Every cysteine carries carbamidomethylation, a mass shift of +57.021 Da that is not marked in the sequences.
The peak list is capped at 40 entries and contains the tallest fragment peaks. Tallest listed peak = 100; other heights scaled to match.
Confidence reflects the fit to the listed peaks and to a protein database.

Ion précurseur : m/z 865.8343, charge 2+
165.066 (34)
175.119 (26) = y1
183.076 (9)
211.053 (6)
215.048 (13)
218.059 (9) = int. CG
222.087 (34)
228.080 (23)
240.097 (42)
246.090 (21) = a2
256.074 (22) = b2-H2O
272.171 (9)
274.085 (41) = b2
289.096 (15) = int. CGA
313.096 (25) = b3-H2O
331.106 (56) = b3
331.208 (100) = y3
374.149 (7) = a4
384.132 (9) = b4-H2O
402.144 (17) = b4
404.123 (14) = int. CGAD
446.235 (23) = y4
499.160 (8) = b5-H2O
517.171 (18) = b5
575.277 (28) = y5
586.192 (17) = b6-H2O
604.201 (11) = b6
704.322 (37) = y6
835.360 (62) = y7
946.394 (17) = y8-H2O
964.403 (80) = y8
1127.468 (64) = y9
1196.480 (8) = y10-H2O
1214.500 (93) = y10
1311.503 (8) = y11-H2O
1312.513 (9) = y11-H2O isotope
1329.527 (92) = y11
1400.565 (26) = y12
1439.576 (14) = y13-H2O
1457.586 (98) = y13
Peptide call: [Acetyl]-ACGADSYEMEEDGVR (0.99)
Modifications: acetylation on the N-terminus | Monoisotopic mass: 1729.6560 Da | Precursor mass error: -1.1 ppm | Matched intensity: 86% | Backbone bonds with an ion: 12 of 14 | From protein: Epidermal growth factor receptor (EGFR, P00533) | Position in protein: 310-324 | Residues the ladder does not order: A1-C2, G13-V14

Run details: Species: Homo sapiens. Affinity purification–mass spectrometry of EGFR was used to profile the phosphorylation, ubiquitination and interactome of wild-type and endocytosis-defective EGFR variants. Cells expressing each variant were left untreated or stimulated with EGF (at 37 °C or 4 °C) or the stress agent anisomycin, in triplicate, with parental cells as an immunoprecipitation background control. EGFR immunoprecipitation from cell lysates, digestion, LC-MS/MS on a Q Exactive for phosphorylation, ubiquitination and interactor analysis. Experimental condition: material: cells; genotype: wild type EGFR; extract: EGFR immunoprecipitate; method: AP-MS, Q Exactive. Digested with trypsin. The data were collected using HCD fragmentation.